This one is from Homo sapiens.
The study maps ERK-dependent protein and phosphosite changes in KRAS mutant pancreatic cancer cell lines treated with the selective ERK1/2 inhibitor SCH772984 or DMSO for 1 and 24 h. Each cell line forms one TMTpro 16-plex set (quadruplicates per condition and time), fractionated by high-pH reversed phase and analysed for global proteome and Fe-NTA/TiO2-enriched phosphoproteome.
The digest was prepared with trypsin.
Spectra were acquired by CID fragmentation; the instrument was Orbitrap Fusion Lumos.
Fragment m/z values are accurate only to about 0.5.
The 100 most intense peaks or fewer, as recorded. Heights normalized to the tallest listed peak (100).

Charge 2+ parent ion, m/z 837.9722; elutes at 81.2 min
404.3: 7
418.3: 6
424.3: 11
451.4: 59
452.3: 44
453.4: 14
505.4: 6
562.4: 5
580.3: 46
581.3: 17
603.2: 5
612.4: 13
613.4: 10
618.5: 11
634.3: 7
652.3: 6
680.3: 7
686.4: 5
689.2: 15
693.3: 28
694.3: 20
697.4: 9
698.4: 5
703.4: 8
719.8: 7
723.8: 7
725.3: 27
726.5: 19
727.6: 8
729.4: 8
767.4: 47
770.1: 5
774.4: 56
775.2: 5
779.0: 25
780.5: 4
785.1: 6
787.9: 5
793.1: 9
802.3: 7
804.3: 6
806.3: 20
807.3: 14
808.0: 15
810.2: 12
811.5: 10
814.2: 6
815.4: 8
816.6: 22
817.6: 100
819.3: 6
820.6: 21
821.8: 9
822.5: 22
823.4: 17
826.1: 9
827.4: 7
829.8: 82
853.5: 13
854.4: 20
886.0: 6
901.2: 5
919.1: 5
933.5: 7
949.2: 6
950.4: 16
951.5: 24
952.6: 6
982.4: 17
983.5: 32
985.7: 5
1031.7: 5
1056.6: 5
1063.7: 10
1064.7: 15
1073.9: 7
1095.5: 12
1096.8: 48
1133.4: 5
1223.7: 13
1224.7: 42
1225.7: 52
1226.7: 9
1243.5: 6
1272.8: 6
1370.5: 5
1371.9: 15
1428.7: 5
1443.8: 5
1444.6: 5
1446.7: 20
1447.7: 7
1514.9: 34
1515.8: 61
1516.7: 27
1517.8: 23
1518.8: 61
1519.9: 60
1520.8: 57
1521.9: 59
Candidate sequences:
#1 [TMTpro]-FC[Carbamidomethyl]IQEIEK[TMTpro]	0.99
Molecular formula: C63[13C]14H125N13[15N]4O21S
Monoisotopic mass: 1673.9308 Da
Explained intensity: 24%
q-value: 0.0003
Species: Homo sapiens
Measured neutral mass: 1673.930 Da
Fragment matches:
prec-NH3++: 829.8
y1+: 451.4
y2+: 580.3
b7+: 1224.7
y3+: 693.3
b3+: 725.3
y4+: 822.5
y2+ iso1: 581.3
b5+: 982.4
y5+: 950.4
y7+: 1223.7
b4+: 853.5
b2+: 612.4
b6+: 1095.5
a1+: 424.3
y6+: 1063.7
a3+: 697.4
y5-NH3+: 933.5
y2-H2O+: 562.4